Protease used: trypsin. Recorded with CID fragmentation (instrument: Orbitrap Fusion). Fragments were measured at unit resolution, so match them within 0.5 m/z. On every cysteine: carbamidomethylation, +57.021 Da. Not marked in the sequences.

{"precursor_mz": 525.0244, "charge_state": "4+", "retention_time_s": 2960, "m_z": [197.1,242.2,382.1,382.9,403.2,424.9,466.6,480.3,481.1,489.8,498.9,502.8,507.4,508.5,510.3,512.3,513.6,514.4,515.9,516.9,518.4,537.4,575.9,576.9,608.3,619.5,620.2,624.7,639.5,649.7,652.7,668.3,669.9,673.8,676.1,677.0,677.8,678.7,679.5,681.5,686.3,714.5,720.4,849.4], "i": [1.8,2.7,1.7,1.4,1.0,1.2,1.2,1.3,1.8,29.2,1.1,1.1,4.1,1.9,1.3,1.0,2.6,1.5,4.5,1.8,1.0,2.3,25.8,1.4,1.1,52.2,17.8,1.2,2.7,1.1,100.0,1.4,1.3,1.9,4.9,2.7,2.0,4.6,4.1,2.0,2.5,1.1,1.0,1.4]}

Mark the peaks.
y12(3+) 513.6, y13(3+) 537.4, y14(3+) 575.9, y15(3+) 619.5, y16(3+) 652.7, y17(3+) 676.1, b3 242.2

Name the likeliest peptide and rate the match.
AAVMDAVSHHFRPEFINR
Confidence: 0.99

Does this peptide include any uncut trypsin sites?
No missed cleavages.

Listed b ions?
b3.

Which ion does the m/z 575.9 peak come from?
m/z 575.9 corresponds to y14(3+), i.e. the last 14 residues (DAVSHHFRPEFINR), charge 3+.